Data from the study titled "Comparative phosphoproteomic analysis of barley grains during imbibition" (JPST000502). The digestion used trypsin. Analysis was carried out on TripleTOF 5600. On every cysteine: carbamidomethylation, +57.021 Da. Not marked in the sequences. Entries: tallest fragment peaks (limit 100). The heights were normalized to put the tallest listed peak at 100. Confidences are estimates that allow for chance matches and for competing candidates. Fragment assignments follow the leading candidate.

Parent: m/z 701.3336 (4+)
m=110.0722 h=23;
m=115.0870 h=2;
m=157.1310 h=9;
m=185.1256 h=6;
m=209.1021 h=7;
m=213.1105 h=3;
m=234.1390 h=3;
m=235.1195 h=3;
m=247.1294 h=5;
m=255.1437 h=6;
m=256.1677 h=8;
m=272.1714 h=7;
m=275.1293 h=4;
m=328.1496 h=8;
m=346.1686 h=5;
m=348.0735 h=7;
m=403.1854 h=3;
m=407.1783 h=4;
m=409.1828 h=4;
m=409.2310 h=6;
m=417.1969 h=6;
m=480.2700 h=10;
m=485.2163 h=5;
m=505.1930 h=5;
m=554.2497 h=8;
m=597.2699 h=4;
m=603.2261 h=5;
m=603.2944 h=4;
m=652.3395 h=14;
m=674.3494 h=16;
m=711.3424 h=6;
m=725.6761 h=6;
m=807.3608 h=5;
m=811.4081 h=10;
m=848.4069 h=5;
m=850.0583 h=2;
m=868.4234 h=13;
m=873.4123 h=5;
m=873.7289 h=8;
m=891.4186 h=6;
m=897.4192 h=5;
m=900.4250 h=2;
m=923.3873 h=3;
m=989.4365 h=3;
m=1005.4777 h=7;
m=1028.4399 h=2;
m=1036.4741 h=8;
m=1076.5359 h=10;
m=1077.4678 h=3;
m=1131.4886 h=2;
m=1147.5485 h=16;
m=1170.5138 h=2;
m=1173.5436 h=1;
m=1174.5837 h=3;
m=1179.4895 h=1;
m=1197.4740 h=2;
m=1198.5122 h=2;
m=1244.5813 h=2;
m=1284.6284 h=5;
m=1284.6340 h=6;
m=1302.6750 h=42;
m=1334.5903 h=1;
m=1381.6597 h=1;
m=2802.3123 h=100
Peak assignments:
* 272.1714 = y2 +PR
* 409.2310 = y3 +H
* 480.2700 = y4 +A
* 674.3494 = y6 +GH
* 811.4081 = y7 +H
* 868.4234 = y8 +G
* 1005.4777 = y9 +H
* 1076.5359 = y10 +A
* 1147.5485 = y11 +A
* 1284.6284 = y12 +H
* 711.3424 = y13(2+) +H
* 725.6761 = y19(3+)
* 873.4123 = y24(3+)
* 185.1256 = b2 +LA
* 256.1677 = b3 +A
* 1036.4741 = b10
* 346.1686 = b10(3+)
* 1173.5436 = b11 +H
* 1244.5813 = b12 +A
* 1381.6597 = b13 +H
* 255.1437 = y2-17
* 157.1310 = a2
* 2802.3123 = precursor
* 403.1854 = internal-AHGH
* 417.1969 = internal-HHAA
* 110.0722 = Imm-H
Best hit: LAAADADHRDHAHHHAAHGHGHAHPR, very high, 99%
Modified residues: none
Chemical formula: C117H168N50O33
Calculated monoisotopic mass: 2801.3005 Da
Error: +1.7 ppm
Precursor neutral mass: 2801.305 Da
Order not shown by the fragments: L1-A2, A4-D7, H8-D10, G21-H22, P25-R26